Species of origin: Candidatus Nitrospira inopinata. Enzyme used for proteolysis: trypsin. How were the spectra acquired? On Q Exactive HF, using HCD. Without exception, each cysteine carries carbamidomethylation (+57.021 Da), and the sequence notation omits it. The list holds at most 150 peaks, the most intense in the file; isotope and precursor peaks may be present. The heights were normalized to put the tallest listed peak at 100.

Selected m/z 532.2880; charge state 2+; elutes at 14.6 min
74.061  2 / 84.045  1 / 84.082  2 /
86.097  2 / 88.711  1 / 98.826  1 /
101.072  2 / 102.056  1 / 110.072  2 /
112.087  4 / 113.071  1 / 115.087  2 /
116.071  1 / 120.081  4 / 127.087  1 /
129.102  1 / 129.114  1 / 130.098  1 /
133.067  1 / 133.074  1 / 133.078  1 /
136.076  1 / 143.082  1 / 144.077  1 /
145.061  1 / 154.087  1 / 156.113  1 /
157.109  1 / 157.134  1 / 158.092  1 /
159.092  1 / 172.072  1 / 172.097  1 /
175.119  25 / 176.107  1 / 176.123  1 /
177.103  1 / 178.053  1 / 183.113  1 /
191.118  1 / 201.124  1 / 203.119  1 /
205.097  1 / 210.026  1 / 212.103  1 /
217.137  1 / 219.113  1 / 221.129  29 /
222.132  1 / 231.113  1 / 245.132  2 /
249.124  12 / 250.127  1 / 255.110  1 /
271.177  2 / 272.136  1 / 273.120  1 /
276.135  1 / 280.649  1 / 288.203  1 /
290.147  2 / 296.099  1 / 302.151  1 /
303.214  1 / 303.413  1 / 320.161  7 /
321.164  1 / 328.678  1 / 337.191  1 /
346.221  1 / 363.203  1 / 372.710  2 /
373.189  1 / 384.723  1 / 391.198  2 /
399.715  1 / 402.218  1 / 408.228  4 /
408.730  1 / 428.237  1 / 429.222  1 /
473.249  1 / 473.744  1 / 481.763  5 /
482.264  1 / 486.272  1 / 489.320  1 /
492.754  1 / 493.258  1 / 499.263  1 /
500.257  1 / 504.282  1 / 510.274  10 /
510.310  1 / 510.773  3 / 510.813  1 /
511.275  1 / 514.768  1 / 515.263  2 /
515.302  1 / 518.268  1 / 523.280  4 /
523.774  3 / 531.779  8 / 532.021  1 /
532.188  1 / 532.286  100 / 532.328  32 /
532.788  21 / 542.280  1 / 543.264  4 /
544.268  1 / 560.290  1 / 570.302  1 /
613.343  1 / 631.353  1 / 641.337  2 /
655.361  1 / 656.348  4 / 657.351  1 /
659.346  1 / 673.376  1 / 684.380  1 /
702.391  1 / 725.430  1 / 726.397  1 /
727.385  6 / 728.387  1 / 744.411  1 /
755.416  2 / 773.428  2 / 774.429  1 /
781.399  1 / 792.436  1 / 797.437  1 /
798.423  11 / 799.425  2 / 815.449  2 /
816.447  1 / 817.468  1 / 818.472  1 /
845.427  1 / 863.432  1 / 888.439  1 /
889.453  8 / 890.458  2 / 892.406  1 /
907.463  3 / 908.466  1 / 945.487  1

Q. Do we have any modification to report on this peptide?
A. No modifications to list.

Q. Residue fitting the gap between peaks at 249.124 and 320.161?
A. The gap comes to 71.037. The residue that fits is alanine (A), residue mass 71.037.

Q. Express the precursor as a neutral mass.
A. It comes to 1062.561 Da, via (m/z − 1.00728) × 2.

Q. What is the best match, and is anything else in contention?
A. TFAALNRDR
How sure: near certain, 99%

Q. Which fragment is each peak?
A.
ion	m/z
precursor^2	532.286
a2	221.129
y1	175.119
precursor^2 13C	532.788
b2	249.124
y7-NH3	798.423
b8	889.453
b3	320.161
y6-NH3	727.385
y8^2	481.763
immonium F	120.081
y5-NH3	656.348
immonium R-NH3	112.087
y7^2	408.228
y4-NH3	543.264
precursor-H2O^2	523.280
precursor-NH3^2	523.774
y7	815.449
immonium L/I	86.097
y2	290.147
a1	74.061
y6^2	372.710
b4	391.198
y7-NH3 13C	799.425
internal-AA-CO	115.087
b8 13C	890.458
y7-H2O	797.437
a2 13C	222.132
internal-FA	219.113
y1-NH3	158.092
y6	744.411
internal-FA-CO	191.118
y5	673.376
y1-H2O	157.109
y2-H2O	272.136
y5^2	337.191
internal-AA	143.082
y6-H2O	726.397
y7^2 13C	408.730
y1 13C	176.123
y5-NH3 13C	657.351
y6-NH3 13C	728.387
y4	560.290
b3-H2O	302.151
y8-NH3^2	473.249
y3-NH3	429.222
b2 13C	250.127
y7-NH3^2	399.715
y8-NH3	945.487
b4-H2O	373.189
y8^2 13C	482.264
y2-NH3	273.120
a4	363.203
b2-H2O	231.113
b3 13C	321.164
y4-H2O	542.280
y7 13C	816.447
y4-NH3 13C	544.268
y3-H2O	428.237
immonium R	129.114
b5-H2O	486.272
y5-H2O	655.361
internal-LNRD	499.263
y4^2	280.649
y5-NH3^2	328.678
b5	504.282